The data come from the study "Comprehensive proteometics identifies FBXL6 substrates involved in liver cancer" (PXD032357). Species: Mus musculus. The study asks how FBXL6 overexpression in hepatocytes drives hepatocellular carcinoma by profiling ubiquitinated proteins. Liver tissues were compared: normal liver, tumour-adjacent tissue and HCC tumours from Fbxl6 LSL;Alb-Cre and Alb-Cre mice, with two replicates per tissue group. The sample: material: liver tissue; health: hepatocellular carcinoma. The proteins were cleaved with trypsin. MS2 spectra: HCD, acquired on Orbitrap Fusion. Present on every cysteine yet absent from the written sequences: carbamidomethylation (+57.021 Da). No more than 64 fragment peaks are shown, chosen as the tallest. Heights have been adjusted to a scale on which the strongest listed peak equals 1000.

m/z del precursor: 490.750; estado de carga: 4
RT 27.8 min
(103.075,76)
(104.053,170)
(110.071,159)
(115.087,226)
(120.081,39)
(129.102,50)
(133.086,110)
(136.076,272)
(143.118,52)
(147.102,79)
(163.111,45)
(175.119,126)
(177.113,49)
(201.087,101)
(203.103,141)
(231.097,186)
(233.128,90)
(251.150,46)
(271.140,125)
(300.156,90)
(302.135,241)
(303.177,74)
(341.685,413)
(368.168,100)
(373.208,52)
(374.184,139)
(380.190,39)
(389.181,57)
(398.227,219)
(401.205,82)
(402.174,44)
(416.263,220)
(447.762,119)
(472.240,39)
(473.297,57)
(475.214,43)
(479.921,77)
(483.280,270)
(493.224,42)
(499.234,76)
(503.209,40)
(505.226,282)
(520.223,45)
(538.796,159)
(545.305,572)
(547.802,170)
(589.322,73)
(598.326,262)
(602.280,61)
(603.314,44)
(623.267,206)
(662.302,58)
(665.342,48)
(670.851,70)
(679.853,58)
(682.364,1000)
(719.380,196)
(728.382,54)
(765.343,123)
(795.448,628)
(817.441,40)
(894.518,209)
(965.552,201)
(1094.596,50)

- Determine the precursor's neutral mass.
  The calculation (m/z − 1.00728) × 4 returns 1958.971 Da.

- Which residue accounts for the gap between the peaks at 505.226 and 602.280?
  They sit 97.054 apart, and that matches proline (P) (residue mass 97.053).

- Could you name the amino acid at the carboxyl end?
  Arginine [R].

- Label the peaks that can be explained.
  175.119 y1; 303.177 y2; 416.263 y3; 545.305 y4; 682.364 y5; 341.685 y5(2+); 795.448 y6; 398.227 y6(2+); 894.518 y7; 447.762 y7(2+); 965.552 y8; 483.280 y8(2+); 1094.596 y9; 547.802 y9(2+); 598.326 y10(2+); 679.853 y11(2+); 728.382 y12(2+); 374.184 b2; 505.226 b3; 602.280 b4; 765.343 b5; 665.342 y5-17; 538.796 y9-18(2+); 589.322 y10-18(2+); 670.851 y11-18(2+); 719.380 y12-18(2+); 201.087 internal-EA; 203.103 internal-TE-28; 231.097 internal-TE; 251.150 internal-IH; 300.156 internal-EAV; 302.135 internal-TEA; 380.190 internal-IHE; 401.205 internal-TEAV; 104.053 immonium M; 110.071 immonium H; 136.076 immonium Y

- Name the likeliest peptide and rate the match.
  MK[GG]MPYTEAVIHEIQR
Posterior probability: 0.99

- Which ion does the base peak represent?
  Ion y5 is the peak at m/z 682.364: the last 5 residues (HEIQR), charge 1+.

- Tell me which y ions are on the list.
  y1, y2, y3, y4, y5, y6, y7, y8, y9, y10, y11 and y12.

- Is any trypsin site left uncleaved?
  No site was missed.

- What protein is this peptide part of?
  Cytochrome P450 2A4 (Cyp2a4, P15392), residues 347 to 361 (other genes whose proteins hold it: 1).